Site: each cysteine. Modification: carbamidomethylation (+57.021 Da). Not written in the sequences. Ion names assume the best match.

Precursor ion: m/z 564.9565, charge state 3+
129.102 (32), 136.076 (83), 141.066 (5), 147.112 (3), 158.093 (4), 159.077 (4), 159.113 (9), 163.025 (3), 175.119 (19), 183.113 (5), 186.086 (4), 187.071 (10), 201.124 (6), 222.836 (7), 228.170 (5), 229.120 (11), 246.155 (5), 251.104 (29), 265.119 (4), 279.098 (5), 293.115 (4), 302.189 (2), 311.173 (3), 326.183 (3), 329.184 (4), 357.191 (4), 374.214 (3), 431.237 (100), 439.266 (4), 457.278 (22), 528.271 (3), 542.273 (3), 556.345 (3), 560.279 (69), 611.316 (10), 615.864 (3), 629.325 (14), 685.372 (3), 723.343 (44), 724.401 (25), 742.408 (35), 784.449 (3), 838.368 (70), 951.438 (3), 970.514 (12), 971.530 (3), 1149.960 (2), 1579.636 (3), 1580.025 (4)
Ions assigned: 175.119 y1, 246.155 y2, 374.214 y3, 431.237 y4, 560.279 y5, 723.343 y6, 838.368 y7, 187.071 b2, 528.271 b6, 629.325 b7, 742.408 b8, 970.514 b10, 158.093 y1-17, 357.191 y3-17, 542.273 y5-18, 611.316 b7-18, 724.401 b8-18, 159.077 a2, 186.086 int(GQ), 228.170 int(VK), 251.104 int(DY-28), 265.119 int(YE-28), 279.098 int(DY), 293.115 int(YE), 329.184 int(GGTI), 136.076 imm. Y
Peptide candidates:
1. ADVKGGTIIDYEGQAR | very high, 99%
Mods: none
Formula: C72H117N21O26
Monoisotopic mass: 1691.8479 Da
Error: -0.1 ppm
Matched intensity: 80%

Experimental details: In terms of species, the sample is from Verticillium dahliae JR2. Peptides were produced with trypsin as the protease. The instrument in this experiment was Q Exactive HF. The software merged each recognised isotope cluster into one peak at charge 1.